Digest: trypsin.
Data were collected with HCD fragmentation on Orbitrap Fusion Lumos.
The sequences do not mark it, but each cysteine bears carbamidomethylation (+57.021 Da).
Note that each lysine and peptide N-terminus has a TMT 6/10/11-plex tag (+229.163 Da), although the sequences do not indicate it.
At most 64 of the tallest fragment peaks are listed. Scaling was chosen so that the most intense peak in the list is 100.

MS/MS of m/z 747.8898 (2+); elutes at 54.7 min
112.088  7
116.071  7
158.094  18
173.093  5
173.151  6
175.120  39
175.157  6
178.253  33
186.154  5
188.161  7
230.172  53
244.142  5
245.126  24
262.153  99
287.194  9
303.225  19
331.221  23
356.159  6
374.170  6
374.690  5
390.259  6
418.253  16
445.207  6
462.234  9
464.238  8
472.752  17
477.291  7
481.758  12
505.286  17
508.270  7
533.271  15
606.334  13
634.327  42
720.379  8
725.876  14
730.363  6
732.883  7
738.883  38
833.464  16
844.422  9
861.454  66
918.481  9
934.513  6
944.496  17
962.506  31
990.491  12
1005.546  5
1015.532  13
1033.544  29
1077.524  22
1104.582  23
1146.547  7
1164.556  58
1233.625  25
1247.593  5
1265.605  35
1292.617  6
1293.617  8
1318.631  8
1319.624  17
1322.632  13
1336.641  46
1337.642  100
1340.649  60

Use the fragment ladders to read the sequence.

Neutral precursor mass: 1493.765 Da, from m/z 747.8898 at charge 2+.

Stepping through the y ions from the C-terminus, beginning from water plus a proton (19.018):
y1 175.120: +156.102 = R
y2 262.153: +87.033 = S
y4 462.234: +200.081 = a gap, perhaps A + E
y5 533.271: +71.037 = A
y? 990.491: +457.220 = unidentified residues
y? 1077.524: +87.033 = S
y? 1164.556: +87.032 = S
Mass difference, last y ion to MH+: 330.22 = T with the terminal +229.16

b series, read from the N-terminus, beginning at a proton (1.007):
b1 331.221: +330.214 = T with the terminal +229.16
b2 418.253: +87.032 = S
b3 505.286: +87.033 = S
b4 634.327: +129.041 = E
b6 861.454: +227.127 = a gap, perhaps A + R, or L/I + N, or Q + V
b7 962.506: +101.052 = T
b8 1033.544: +71.038 = A
b9 1104.582: +71.038 = A
b10 1233.625: +129.043 = E
Gap between the last b ion and the whole peptide (MH+, less water): 243.14 = a gap, perhaps R + S

Together the steps give TSSE<gap 227.127>TAAESR, with each open stretch written as its mass.

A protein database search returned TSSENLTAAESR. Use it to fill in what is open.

NL accounts for the 227.127 gap (calc. 227.127).
Calculated mass 1493.752 Da; observed 1493.765 Da.

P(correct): 0.99
What each peak is: [(262.153, "y2"), (861.454, "b6"), (1164.556, "y11"), (230.172, "tag ion"), (634.327, "b4"), (175.120, "y1"), (738.883, "parent-H2O^2"), (962.506, "b7"), (1033.544, "b8"), (1233.625, "b10"), (245.126, "y2-NH3"), (1104.582, "b9"), (331.221, "b1"), (1077.524, "y10"), (303.225, "a1"), (158.094, "y1-NH3"), (505.286, "b3"), (944.496, "b7-H2O"), (418.253, "b2"), (833.464, "a6"), (533.271, "y5"), (606.334, "a4"), (1015.532, "b8-H2O"), (990.491, "y9"), (462.234, "y4"), (477.291, "a3"), (1146.547, "y11-H2O"), (112.088, "imm R-NH3"), (374.170, "y3-NH3"), (445.207, "y4-NH3"), (390.259, "a2"), (934.513, "a7"), (730.363, "b5-H2O"), (1005.546, "a8"), (173.093, "TA internal"), (244.142, "y2-H2O")]